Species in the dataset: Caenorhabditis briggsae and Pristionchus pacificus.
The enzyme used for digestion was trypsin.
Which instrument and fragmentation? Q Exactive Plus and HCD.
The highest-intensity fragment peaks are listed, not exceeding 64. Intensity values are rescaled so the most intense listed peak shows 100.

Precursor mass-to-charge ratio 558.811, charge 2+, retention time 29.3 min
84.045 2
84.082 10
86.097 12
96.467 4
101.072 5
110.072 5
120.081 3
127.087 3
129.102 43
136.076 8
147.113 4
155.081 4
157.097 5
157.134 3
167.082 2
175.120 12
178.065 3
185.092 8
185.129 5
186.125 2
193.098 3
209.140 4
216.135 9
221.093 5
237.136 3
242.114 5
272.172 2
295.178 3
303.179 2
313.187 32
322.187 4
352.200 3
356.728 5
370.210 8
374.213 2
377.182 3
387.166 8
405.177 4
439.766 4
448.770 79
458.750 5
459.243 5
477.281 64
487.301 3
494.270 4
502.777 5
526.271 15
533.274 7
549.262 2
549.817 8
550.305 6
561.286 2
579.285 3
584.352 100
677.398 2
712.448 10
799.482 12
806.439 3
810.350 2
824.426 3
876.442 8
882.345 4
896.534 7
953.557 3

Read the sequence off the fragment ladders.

Precursor record: m/z 558.811 | charge 2+ | neutral mass 1115.607 Da.

y ladder, read from the C-terminal end, beginning with water plus a proton (19.018):
y1 175.120: +156.102 = R
y(n) 303.179: +128.059 = tentatively Q, or A + G, order unknown
y(n) 374.213: +71.034 = A
y(n) 487.301: +113.088 = L/I
y(n) 584.352: +97.051 = P
y(n) 712.448: +128.096 = K
y(n) 799.482: +87.034 = S
y(n) 896.534: +97.052 = P
y(n) 953.557: +57.023 = G
Interval from the last y ion to the full peptide (MH+): 163.06 = Y

b series, read from the N-terminus, starting from a proton (1.007):
b2 221.093: +220.086 = tentatively G + Y, order unknown
b4 405.177: +184.084 = tentatively P + S, order unknown
b5 533.274: +128.097 = K

These singly charged ions give only part of the sequence: YGPSKPLA[128.059]R. L is written for L/I.

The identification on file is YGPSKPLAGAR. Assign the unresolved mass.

GA accounts for the 128.059 gap (calc. 128.059).
The peptide's calculated mass is 1115.609 Da.

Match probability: 0.99
Fragment assignments: imm(K-NH3) 84.082; imm(L/I) 86.097; internal-GP-CO 127.087; imm(Y) 136.076; internal-GP 155.081; internal-PS-CO 157.097; internal-LA-CO 157.134; internal-PS-H2O 167.082; y1 175.120; internal-PS 185.092; internal-LA 185.129; a2 193.098; internal-SK 216.135; b2 221.093; internal-GPS 242.114; internal-PSK-H2O 295.178; y3 303.179; internal-PSK 313.187; y7 2+ 356.728; internal-GPSK 370.210; y4 374.213; a4 377.182; b4-H2O 387.166; b4 405.177; y9-H2O 2+ 439.766; y9 2+ 448.770; y10 2+ 477.281; y5 487.301; b5 533.274; precursor-NH3 2+ 550.305; y6 584.352; y7 712.448; y8 799.482; y9 896.534; y10 953.557